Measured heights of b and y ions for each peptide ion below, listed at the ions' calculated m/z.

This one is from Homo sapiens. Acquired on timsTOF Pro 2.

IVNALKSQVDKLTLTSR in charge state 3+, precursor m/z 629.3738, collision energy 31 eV
m/z: 363.1987 | I: 50 <y3>;
m/z: 511.3239 | I: 60 <b5>;
m/z: 577.3304 | I: 54 <y5>;
m/z: 624.3513 | I: 84 <y11++>;
m/z: 655.3956 | I: 34 <b12++>;
m/z: 688.3988 | I: 81 <y12++>;
m/z: 690.4145 | I: 38 <y6>;
m/z: 705.9194 | I: 44 <b13++>;
m/z: 744.9409 | I: 100 <y13++>;
m/z: 780.4594 | I: 75 <y14++>;
m/z: 818.5094 | I: 30 <y7>;
m/z: 837.4809 | I: 71 <y15++>;
m/z: 854.5094 | I: 40 <b8>;
m/z: 933.5364 | I: 47 <y8>;
m/z: 1032.6047 | I: 54 <y9>;
m/z: 1160.6633 | I: 33 <y10>;
m/z: 1247.6954 | I: 26 <y11>

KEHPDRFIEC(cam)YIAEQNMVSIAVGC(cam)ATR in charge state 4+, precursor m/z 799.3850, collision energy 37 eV
m/z: 347.2037 | I: 25 <y3>;
m/z: 395.2037 | I: 18 <b3>;
m/z: 467.7424 | I: 38 <y9++>;
m/z: 507.2344 | I: 16 <y4>;
m/z: 564.2559 | I: 100 <y5>;
m/z: 639.8183 | I: 27 <y12++>;
m/z: 656.8088 | I: 23 <b10++>;
m/z: 663.3243 | I: 36 <y6>;
m/z: 734.3614 | I: 54 <y7>;
m/z: 738.3405 | I: 47 <b11++>;
m/z: 763.3846 | I: 32 <b6>;
m/z: 794.8824 | I: 24 <b12++>;
m/z: 830.4011 | I: 35 <b13++>;
m/z: 847.4454 | I: 31 <y8>;
m/z: 894.9223 | I: 22 <b14++>;
m/z: 910.4530 | I: 22 <b7>;
m/z: 934.4775 | I: 33 <y9>;
m/z: 958.9516 | I: 25 <b15++>;
m/z: 1015.9731 | I: 18 <b16++>;
m/z: 1023.5370 | I: 20 <b8>;
m/z: 1033.5459 | I: 28 <y10>;
m/z: 1081.4933 | I: 22 <b17++>;
m/z: 1086.4978 | I: 16 <y19++>;
m/z: 1131.0276 | I: 29 <b18++>;
m/z: 1152.5796 | I: 8 <b9>;
m/z: 1164.5864 | I: 21 <y11>;
m/z: 1174.5436 | I: 23 <b19++>;
m/z: 1266.6041 | I: 16 <b21++>

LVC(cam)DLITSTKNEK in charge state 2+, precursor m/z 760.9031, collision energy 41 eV
m/z: 373.1904 | I: 35 <b3>;
m/z: 390.1983 | I: 50 <y3>;
m/z: 488.2173 | I: 67 <b4>;
m/z: 518.2933 | I: 61 <y4>;
m/z: 601.3014 | I: 67 <b5>;
m/z: 619.3409 | I: 42 <y5>;
m/z: 706.3730 | I: 32 <y6>;
m/z: 714.3855 | I: 43 <b6>;
m/z: 807.4207 | I: 100 <y7>;
m/z: 920.5048 | I: 35 <y8>;
m/z: 1003.5129 | I: 18 <b9>;
m/z: 1033.5887 | I: 35 <y9>;
m/z: 1148.6157 | I: 52 <y10>;
m/z: 1308.6464 | I: 40 <y11>;
m/z: 1374.6934 | I: 42 <b12>

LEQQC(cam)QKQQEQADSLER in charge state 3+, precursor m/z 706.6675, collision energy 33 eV
m/z: 243.1339 | I: 82 <b2>;
m/z: 371.1925 | I: 81 <b3>;
m/z: 499.2511 | I: 44 <b4>;
m/z: 504.2776 | I: 58 <y4>;
m/z: 586.2798 | I: 63 <b9++>;
m/z: 619.3046 | I: 72 <y5>;
m/z: 650.8011 | I: 49 <b10++>;
m/z: 690.3417 | I: 78 <y6>;
m/z: 714.8304 | I: 70 <b11++>;
m/z: 730.3604 | I: 75 <y12++>;
m/z: 750.3490 | I: 65 <b12++>;
m/z: 807.8625 | I: 67 <b13++>;
m/z: 810.3757 | I: 46 <y13++>;
m/z: 818.4003 | I: 66 <y7>;
m/z: 874.4050 | I: 75 <y14++>;
m/z: 915.4353 | I: 100 <b7>;
m/z: 938.4343 | I: 60 <y15++>;
m/z: 947.4429 | I: 28 <y8>;
m/z: 1002.9556 | I: 45 <y16++>;
m/z: 1043.4939 | I: 45 <b8>;
m/z: 1075.5015 | I: 35 <y9>;
m/z: 1300.5950 | I: 42 <b10>

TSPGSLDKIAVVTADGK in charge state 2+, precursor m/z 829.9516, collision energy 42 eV
m/z: 319.1612 | I: 95 <y3>;
m/z: 590.3144 | I: 79 <y6>;
m/z: 689.3828 | I: 52 <y7>;
m/z: 1373.7634 | I: 16 <y14>;
m/z: 1455.7689 | I: 100 <b15>

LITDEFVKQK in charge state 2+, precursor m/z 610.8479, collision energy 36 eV
m/z: 275.1714 | I: 74 <y2>;
m/z: 328.2231 | I: 28 <b3>;
m/z: 502.3347 | I: 72 <y4>;
m/z: 649.4032 | I: 33 <y5>;
m/z: 719.3610 | I: 15 <b6>;
m/z: 778.4457 | I: 40 <y6>;
m/z: 818.4294 | I: 21 <b7>;
m/z: 893.4727 | I: 40 <y7>;
m/z: 994.5204 | I: 100 <y8>;
m/z: 1074.5830 | I: 73 <b9>;
m/z: 1107.6045 | I: 40 <y9>

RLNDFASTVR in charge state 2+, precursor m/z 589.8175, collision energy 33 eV
m/z: 462.2671 | I: 59 <y4>;
m/z: 499.2623 | I: 41 <b4>;
m/z: 646.3307 | I: 58 <b5>;
m/z: 680.3726 | I: 83 <y6>;
m/z: 717.3679 | I: 52 <b6>;
m/z: 795.3995 | I: 56 <y7>;
m/z: 804.3999 | I: 35 <b7>;
m/z: 905.4476 | I: 100 <b8>;
m/z: 909.4424 | I: 34 <y8>;
m/z: 1004.5160 | I: 46 <b9>;
m/z: 1022.5266 | I: 31 <y9>

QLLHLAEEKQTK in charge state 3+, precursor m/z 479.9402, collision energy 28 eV
m/z: 248.1605 | I: 100 <y2>;
m/z: 355.2340 | I: 62 <b3>;
m/z: 376.2191 | I: 79 <y3>;
m/z: 492.2929 | I: 58 <b4>;
m/z: 504.3140 | I: 40 <y4>;
m/z: 531.8007 | I: 80 <b9++>;
m/z: 542.2933 | I: 89 <y9++>;
m/z: 598.8353 | I: 62 <y10++>;
m/z: 605.3770 | I: 19 <b5>;
m/z: 633.3566 | I: 44 <y5>;
m/z: 655.3774 | I: 76 <y11++>;
m/z: 762.3992 | I: 60 <y6>;
m/z: 805.4567 | I: 65 <b7>;
m/z: 833.4363 | I: 50 <y7>;
m/z: 946.5204 | I: 40 <y8>